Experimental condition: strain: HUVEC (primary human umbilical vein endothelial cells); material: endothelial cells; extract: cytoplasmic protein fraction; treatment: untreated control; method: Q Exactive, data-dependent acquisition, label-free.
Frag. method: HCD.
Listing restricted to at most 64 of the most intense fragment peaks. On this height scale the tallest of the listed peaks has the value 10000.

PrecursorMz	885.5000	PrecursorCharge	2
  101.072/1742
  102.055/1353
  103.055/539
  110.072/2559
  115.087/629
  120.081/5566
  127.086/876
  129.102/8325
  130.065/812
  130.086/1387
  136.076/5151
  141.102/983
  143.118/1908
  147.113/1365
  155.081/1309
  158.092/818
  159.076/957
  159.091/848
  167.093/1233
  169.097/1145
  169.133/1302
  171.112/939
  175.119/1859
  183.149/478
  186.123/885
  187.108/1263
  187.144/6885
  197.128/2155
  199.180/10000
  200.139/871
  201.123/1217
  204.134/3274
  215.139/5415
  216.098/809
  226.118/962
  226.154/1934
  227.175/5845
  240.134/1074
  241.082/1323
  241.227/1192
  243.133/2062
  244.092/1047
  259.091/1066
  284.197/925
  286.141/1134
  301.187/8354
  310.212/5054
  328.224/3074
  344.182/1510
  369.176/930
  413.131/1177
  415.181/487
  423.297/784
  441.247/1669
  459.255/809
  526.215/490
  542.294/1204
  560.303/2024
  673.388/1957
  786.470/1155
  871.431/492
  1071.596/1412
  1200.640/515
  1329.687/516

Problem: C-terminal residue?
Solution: The residue is glycine (G).

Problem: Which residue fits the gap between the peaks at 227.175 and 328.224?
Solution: Peak-to-peak difference 101.049; matches threonine (T), residue mass 101.048.

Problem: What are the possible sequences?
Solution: IITLEEGDIILTGTPKG (prob. 0.99)

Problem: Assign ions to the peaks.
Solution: 102.06 [E immonium] | 186.12 [y2-H2O] | 187.11 [y2-NH3] | 199.18 [a2] | 204.13 [y2] | 227.18 [b2] | 286.14 [int. GDI] | 301.19 [y3] | 310.21 [b3-H2O] | 328.22 [b3] | 344.18 [int. TLE] | 415.18 [int. EGDI] | 423.30 [b4-H2O] | 441.25 [y5-H2O] | 459.26 [y5] | 542.29 [y6-H2O] | 560.30 [y6] | 673.39 [y7] | 786.47 [y8] | 871.43 [b8] | 1071.60 [y11] | 1200.64 [y12] | 1329.69 [y13]

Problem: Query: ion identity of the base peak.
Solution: The peak at m/z 199.180 is assigned to a2, which represents the first 2 residues (II), charge 1+, minus CO.